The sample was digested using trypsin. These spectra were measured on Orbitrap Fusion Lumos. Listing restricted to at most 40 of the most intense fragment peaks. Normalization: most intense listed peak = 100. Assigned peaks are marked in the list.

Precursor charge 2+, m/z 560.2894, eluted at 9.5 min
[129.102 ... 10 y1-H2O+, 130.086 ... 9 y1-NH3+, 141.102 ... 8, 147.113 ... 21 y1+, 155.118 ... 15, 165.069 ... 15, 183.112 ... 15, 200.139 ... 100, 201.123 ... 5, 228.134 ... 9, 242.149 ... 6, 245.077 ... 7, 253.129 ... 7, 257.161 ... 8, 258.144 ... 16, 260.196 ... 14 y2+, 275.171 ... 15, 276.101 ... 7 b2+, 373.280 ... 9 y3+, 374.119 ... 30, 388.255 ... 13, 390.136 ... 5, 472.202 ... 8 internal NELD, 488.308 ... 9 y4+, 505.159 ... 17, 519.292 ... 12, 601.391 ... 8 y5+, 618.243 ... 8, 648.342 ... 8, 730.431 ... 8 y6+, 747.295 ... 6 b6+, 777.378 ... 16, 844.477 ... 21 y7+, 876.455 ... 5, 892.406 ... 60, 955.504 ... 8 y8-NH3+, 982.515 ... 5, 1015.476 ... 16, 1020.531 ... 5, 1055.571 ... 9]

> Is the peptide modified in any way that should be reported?
Yes. Modification list: oxidation on M1.

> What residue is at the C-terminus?
Lysine (K)

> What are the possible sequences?
M[+15.9949]QNELDILK (0.99)

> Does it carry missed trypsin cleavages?
None present.

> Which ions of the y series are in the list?
y1, y2, y3, y4, y5, y6 and y7.